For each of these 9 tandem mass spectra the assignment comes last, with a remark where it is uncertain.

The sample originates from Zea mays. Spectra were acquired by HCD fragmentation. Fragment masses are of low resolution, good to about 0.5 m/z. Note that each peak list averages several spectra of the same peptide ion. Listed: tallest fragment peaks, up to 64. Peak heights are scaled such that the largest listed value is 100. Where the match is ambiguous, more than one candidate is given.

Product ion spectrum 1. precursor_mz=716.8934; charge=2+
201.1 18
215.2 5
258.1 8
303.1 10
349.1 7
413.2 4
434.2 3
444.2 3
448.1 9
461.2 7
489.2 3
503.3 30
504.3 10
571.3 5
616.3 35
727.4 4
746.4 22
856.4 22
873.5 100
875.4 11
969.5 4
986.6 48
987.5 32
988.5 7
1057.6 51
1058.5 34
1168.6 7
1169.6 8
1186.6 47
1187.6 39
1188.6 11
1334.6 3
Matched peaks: y2 = 303.1 | y4 = 503.3 | y4 iso1 = 504.3 | y5 = 616.3 | y6-H2O = 727.4 | y7-NH3 = 856.4 | y7 = 873.5 | y8-NH3 = 969.5 | y8 = 986.6 | y8 iso1 = 987.5 | y9 = 1057.6 | y9 iso1 = 1058.5 | y10-H2O = 1168.6 | y10-NH3 = 1169.6 | y10 = 1186.6 | y10 iso1 = 1187.6
Proposed sequence: VFEAIQELLSQR (99%)

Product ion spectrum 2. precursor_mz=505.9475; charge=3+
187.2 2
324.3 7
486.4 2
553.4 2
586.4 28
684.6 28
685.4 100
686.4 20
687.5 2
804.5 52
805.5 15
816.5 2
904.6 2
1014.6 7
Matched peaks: a4 = 486.4 | b5-H2O = 553.4 | y6 = 684.6 | b6 = 685.4 | b6 iso1 = 686.4 | b9-H2O = 1014.6
Proposed sequence: RVEEGNFVTVPLR (60%)

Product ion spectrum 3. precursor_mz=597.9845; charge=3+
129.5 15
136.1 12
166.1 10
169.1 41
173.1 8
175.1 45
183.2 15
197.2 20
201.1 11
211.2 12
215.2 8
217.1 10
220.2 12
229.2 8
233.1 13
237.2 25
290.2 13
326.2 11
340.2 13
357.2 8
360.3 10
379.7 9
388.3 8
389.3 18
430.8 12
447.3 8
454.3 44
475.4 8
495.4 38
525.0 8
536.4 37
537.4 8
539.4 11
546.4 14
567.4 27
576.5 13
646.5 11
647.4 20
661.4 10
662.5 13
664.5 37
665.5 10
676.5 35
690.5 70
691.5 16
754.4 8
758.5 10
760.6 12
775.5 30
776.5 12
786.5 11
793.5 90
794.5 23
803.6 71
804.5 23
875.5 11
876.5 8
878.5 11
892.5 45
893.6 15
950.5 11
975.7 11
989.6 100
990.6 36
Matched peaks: y1 = 175.1 | b2 = 237.2 | y2 = 290.2 | y6-H2O^2 = 388.3 | y3 = 389.3 | y8^2 = 495.4 | y4 = 536.4 | y4 iso1 = 537.4 | b5 = 576.5 | y5-H2O = 646.5 | y5-NH3 = 647.4 | y5 = 664.5 | y5 iso1 = 665.5 | b6 = 690.5 | b6 iso1 = 691.5 | y6 = 793.5 | y6 iso1 = 794.5 | b7 = 803.6 | b7 iso1 = 804.5 | y7-NH3 = 875.5 | y7-NH3 iso1 = 876.5 | y7 = 892.5 | y7 iso1 = 893.6 | y8 = 989.6 | y8 iso1 = 990.6
Proposed sequence: VHPLENLPVEQFVDR (99%)

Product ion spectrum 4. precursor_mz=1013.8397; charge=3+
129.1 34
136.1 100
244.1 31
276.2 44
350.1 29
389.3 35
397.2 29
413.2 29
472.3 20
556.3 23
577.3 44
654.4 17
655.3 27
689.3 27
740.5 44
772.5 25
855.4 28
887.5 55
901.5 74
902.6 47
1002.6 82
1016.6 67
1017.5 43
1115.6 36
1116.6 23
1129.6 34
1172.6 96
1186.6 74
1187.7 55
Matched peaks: immonium Y = 136.1 | y2 = 276.2 | y3 = 389.3 | b5-H2O or y4-H2O = 472.3 | b7 = 689.3 | b15-H2O^2 or b8-H2O = 772.5 | y7 = 901.5 | y7 iso1 = 902.6 | y8 = 1016.6 | y8 iso1 = 1017.5 | b11-H2O = 1115.6 | b11-H2O iso1 = 1116.6 | y9 = 1129.6 | y10 = 1186.6 | y10 iso1 = 1187.7
Proposed sequence: TLSSTAQTTIEIDSLYEGIDFYTTITR (90%)

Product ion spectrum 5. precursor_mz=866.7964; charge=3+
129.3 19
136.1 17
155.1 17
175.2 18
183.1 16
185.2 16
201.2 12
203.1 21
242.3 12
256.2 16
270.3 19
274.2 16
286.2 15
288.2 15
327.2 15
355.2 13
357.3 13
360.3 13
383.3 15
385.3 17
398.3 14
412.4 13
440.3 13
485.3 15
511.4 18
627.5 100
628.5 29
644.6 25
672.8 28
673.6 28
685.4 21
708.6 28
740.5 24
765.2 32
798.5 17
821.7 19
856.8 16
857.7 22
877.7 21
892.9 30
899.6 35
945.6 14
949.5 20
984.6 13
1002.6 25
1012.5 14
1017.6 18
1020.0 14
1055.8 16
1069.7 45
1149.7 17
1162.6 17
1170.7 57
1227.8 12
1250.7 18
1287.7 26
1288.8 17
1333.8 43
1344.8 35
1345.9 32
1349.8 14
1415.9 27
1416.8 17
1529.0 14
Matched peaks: y1 = 175.2 | b2-H2O = 185.2 | b2 = 203.1 | b3-H2O = 256.2 | b3 = 274.2 | y3-NH3 = 286.2 | y4 = 360.3 | y7 = 627.5 | y7 iso1 = 628.5 | y13^2 = 644.6 | y14^2 = 672.8 | b8-NH3 = 685.4 | y15^2 = 708.6 | y8 = 740.5 | y16^2 = 765.2 | b9-NH3 = 798.5 | y17^2 = 821.7 | y9 = 877.7 | y19^2 = 892.9 | y20^2 = 949.5 | y21^2 = 984.6 | y23^2 = 1055.8 | y13 = 1287.7 | y13 iso1 = 1288.8 | y14 = 1344.8 | y14 iso1 = 1345.9 | y15 = 1415.9 | y15 iso1 = 1416.8 | y16 = 1529.0
Proposed sequence: SDASQAAALAALLAGPGQQHLPGLGAGR (99%)

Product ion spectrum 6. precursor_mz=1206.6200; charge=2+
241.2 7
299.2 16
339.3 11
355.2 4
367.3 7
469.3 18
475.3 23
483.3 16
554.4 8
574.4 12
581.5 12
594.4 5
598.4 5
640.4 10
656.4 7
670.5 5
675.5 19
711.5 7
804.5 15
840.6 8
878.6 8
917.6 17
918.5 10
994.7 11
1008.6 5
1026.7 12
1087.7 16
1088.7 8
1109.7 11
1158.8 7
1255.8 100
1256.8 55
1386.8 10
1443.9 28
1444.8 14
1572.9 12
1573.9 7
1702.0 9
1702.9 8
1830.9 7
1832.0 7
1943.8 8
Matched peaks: b6 = 469.3 | y4 = 475.3 | a7 = 554.4 | y5 = 574.4 | y6 = 675.5 | b8 = 711.5 | y7 = 804.5 | b9 = 840.6 | y8 = 917.6 | y8 iso1 = 918.5 | b11-H2O = 1008.6 | b11 = 1026.7 | y10 = 1087.7 | y10 iso1 = 1088.7 | y11 = 1158.8 | y12 = 1255.8 | y12 iso1 = 1256.8 | y13 = 1386.8 | y14 = 1443.9 | y14 iso1 = 1444.8 | y15 = 1572.9 | y15 iso1 = 1573.9 | y16 = 1702.0 | y16 iso1 = 1702.9 | y17 = 1830.9 | y17 iso1 = 1832.0
Proposed sequence: VAAAGVLEEEGMPAGLLETVNVDK (99%)

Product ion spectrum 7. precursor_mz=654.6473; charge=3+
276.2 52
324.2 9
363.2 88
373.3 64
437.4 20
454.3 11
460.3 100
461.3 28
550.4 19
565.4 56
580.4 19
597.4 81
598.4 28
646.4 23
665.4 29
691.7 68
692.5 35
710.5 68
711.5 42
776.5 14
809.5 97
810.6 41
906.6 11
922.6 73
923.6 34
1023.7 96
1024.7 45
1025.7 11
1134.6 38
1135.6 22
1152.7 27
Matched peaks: y2 = 276.2 | b3 = 363.2 | y3 = 373.3 | y4 = 460.3 | y4 iso1 = 461.3 | y5-NH3 = 580.4 | y5 = 597.4 | y5 iso1 = 598.4 | y12^2 = 691.7 | y6 = 710.5 | y7 = 809.5 | y7 iso1 = 810.6 | y8 = 922.6 | y8 iso1 = 923.6 | y9 = 1023.7 | y9 iso1 = 1024.7
Proposed sequence: SC(cam)DFATEQTLVLHSPEK (99%)

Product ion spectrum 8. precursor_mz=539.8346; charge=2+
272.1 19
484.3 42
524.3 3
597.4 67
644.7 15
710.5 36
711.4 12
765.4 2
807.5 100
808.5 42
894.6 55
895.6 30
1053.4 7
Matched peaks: b3 = 272.1 | y4 = 484.3 | y5 = 597.4 | y6 = 710.5 | y6 iso1 = 711.4 | y7 = 807.5 | y7 iso1 = 808.5 | y8 = 894.6 | y8 iso1 = 895.6
Proposed sequence: SPSPLLLPVR (99%)

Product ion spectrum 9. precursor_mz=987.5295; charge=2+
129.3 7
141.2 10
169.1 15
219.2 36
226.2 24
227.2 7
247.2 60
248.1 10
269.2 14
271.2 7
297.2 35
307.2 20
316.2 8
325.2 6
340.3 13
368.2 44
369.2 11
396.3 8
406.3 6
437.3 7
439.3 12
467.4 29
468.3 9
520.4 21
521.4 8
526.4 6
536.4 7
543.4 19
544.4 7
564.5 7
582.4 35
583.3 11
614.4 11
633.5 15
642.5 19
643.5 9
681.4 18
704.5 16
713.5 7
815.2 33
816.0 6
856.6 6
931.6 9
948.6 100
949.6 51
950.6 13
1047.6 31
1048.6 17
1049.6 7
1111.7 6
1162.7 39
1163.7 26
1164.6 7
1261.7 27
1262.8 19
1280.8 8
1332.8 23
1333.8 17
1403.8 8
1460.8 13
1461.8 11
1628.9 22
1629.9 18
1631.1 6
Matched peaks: y1-H2O = 129.3 | a2 = 219.2 | b2 = 247.2 | y2 = 307.2 | y3 = 406.3 | y4 = 520.4 | y4 iso1 = 521.4 | a6 = 543.4 | a7 = 614.4 | y5 = 633.5 | b7 = 642.5 | b7 iso1 = 643.5 | y6 = 704.5 | b8 = 713.5 | y16^2 = 815.2 | y8-NH3 = 931.6 | y8 = 948.6 | y8 iso1 = 949.6 | y9 = 1047.6 | y9 iso1 = 1048.6 | y10 = 1162.7 | y10 iso1 = 1163.7 | y11 = 1261.7 | y11 iso1 = 1262.8 | y12 = 1332.8 | y12 iso1 = 1333.8 | y13 = 1403.8 | y14 = 1460.8 | y14 iso1 = 1461.8 | y16 = 1628.9 | y16 iso1 = 1629.9
Proposed sequence: VFVPAGAAVDVPFALNVC(cam)K (99%)